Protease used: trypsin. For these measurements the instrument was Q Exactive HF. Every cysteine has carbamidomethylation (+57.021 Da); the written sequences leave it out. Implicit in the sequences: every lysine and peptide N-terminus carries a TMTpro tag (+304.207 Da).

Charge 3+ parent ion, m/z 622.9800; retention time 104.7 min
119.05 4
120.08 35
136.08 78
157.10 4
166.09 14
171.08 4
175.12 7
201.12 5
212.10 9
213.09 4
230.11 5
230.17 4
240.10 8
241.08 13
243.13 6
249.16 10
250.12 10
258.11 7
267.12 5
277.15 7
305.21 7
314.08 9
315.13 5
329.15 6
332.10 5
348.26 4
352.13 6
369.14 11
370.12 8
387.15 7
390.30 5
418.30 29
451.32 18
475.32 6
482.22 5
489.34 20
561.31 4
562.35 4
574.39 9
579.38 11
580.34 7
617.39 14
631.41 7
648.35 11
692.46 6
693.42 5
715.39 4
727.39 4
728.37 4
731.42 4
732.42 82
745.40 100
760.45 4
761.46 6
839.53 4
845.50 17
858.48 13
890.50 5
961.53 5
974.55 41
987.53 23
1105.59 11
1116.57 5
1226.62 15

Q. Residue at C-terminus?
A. That is phenylalanine (F).

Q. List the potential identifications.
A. {"IAQDLEMYGVNYF": "confident, 99%"}

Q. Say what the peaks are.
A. 120.08: immonium F; 136.08: immonium Y; 157.10: int GV; 166.09: y1; 243.13: int LE; 305.21: intact tag; 315.13: int AQD; 329.15: y2; 352.13: int MYG; 390.30: a1; 418.30: b1; 489.34: b2; 617.39: b3; 715.39: b4-NH3; 732.42: b4; 845.50: b5; 974.55: b6; 1105.59: b7

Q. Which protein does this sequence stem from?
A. Moesin (Msn, O35763), residues 194 to 206 (shared; other genes: 2).

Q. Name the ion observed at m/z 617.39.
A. mz=617.39; ion=b3; description=the first 3 residues (IAQ), charge 1+